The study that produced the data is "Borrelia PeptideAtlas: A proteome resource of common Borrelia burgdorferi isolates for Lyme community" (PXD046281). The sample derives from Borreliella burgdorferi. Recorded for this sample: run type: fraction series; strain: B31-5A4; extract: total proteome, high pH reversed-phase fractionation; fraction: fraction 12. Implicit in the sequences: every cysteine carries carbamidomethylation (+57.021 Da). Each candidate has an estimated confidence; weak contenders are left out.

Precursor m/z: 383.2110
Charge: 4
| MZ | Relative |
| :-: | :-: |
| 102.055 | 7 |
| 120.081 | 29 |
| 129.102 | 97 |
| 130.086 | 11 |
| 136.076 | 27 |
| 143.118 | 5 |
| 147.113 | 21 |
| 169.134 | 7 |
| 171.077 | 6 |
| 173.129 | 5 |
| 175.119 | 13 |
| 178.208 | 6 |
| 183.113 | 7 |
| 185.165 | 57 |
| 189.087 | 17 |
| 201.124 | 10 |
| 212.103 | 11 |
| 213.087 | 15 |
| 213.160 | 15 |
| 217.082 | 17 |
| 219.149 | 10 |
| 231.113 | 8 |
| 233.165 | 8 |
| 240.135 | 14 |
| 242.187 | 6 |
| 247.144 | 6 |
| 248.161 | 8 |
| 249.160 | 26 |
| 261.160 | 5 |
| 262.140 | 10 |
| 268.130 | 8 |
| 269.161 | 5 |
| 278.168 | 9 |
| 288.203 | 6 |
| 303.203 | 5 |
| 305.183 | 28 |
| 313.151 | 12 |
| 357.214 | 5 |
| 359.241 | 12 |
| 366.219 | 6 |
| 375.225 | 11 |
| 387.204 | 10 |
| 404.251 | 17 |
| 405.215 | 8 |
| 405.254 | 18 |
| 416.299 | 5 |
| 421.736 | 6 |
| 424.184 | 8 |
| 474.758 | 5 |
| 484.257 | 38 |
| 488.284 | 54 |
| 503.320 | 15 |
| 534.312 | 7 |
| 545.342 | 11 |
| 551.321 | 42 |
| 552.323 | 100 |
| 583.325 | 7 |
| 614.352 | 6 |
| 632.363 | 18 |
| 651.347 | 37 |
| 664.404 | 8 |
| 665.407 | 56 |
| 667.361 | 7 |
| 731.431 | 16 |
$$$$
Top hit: [Glu->pyro-Glu]-EFKPVSEVEKLDK
Confidence in the match: secure, 99%
Other candidates: n/a
Modifications: cyclisation to pyroglutamate on the N-terminus
Chemical formula: C70H112N16O22
Share of listed intensity explained: 30%
Order not shown by the fragments: E1-K3, S6-E7
Peaks accounted for:
102.06: imm E
120.08: imm F
129.10: y(1)-H2O
130.09: y(1)-NH3
147.11: y(1)
231.11: a(2)
262.14: y(2)
357.21: y(3)-H2O
366.22: y(6)²⁺
375.23: y(3)
387.20: b(3)
421.74: y(7)-H2O²⁺
484.26: b(4)
503.32: y(4)
583.33: b(5)
614.35: y(5)-H2O
632.36: y(5)
731.43: y(6)